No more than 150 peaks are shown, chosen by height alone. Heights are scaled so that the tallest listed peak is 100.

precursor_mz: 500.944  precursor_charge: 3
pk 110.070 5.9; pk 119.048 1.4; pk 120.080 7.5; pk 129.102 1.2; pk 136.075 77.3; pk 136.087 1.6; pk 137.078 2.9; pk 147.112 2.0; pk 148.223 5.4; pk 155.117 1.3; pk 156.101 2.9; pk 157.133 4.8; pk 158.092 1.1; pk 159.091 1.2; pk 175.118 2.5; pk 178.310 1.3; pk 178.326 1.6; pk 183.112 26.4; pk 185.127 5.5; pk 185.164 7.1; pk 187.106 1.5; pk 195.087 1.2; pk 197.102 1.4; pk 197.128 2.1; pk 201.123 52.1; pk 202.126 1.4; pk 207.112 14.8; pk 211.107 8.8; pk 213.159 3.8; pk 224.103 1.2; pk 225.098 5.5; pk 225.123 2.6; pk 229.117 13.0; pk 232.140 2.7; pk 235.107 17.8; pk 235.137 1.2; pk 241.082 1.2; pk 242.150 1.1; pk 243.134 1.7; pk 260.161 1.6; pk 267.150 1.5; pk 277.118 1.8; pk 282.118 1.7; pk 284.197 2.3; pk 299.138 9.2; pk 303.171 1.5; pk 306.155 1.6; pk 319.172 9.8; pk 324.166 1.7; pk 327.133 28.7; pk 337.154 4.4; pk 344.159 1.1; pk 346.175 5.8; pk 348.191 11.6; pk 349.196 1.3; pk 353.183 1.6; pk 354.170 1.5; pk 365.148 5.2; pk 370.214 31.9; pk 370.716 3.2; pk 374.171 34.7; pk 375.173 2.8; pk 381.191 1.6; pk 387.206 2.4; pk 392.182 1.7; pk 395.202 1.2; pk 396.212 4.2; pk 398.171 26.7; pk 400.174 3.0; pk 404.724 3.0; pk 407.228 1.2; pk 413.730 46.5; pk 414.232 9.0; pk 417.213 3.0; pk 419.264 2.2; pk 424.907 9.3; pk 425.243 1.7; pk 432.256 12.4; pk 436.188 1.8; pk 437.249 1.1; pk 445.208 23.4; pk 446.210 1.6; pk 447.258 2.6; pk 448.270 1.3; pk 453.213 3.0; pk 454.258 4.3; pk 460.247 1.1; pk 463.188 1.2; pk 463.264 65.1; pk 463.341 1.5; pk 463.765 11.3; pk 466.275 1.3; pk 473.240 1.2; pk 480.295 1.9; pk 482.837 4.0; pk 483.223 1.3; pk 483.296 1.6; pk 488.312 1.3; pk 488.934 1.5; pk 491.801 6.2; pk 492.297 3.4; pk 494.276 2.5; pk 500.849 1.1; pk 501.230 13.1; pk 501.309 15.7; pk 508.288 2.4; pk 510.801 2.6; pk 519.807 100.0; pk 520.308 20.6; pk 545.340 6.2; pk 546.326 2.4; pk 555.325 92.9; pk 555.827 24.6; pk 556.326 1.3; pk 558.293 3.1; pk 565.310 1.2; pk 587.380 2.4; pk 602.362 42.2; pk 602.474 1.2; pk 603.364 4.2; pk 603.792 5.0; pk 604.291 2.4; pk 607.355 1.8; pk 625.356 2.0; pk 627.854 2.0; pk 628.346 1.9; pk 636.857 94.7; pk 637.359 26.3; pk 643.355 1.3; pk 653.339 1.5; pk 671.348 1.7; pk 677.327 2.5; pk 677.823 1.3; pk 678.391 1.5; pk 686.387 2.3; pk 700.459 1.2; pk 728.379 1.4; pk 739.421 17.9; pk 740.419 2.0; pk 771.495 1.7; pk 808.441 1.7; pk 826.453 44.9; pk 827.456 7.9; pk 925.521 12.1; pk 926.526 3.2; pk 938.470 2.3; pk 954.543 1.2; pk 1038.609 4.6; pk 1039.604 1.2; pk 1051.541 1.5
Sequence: EVYALVSHGLLSGR, 0.99
PTMs: none
Share of listed intensity explained: 79%
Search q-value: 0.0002
Ions assigned:
110.07	immonium H
136.08	immonium Y
137.08	immonium Y M+1
157.13	int AL-CO
158.09	y_1-NH3
175.12	y_1
185.13	int AL
185.16	int LV-CO
187.11	int VS
195.09	int HG
197.10	int SH-CO
201.12	a_2
202.13	a_2 M+1
207.11	int YA-CO
211.11	b_2-H2O
213.16	int LV
225.10	int SH
229.12	b_2
232.14	y_2
235.11	int YA
282.12	int SHG
284.20	int ALV
306.16	int VSH-H2O
319.17	y_3
324.17	int VSH
348.19	int YAL
349.20	int YAL M+1
370.21	y_7++
370.72	y_7++ M+1
374.17	b_3-H2O
375.17	b_3-H2O M+1
392.18	b_3
395.20	int SHGL
404.72	y_8-H2O++
413.73	y_8++
414.23	y_8++ M+1
424.91	y_12+++
425.24	y_12+++ M+1
432.26	y_4
437.25	int LVSH
445.21	b_4-H2O
446.21	b_4-H2O M+1
447.26	int VYAL
454.26	y_9-H2O++
463.26	y_9++
463.77	y_9++ M+1
510.80	y_10-H2O++
519.81	y_10++
520.31	y_10++ M+1
545.34	y_5
555.33	y_11++
555.83	y_11++ M+1
556.33	y_11++ M+2
558.29	b_5-H2O
602.36	y_6
603.36	y_6 M+1
627.85	y_12-H2O++
628.35	y_12-NH3++
636.86	y_12++
637.36	y_12++ M+1
686.39	y_13++
739.42	y_7
740.42	y_7 M+1
808.44	y_8-H2O
826.45	y_8
827.46	y_8 M+1
925.52	y_9
926.53	y_9 M+1
938.47	b_9-H2O
1038.61	y_10
1039.60	y_10 M+1

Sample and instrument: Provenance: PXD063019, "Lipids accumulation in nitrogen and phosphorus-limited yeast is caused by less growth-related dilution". The study's record names Yarrowia lipolytica and Rhodotorula toruloides. The sample: strain: IFO0880; material: cells; method: label-free data-dependent acquisition, Orbitrap Fusion Lumos. Proteolytic enzyme: trypsin. MS/MS fragmentation: HCD.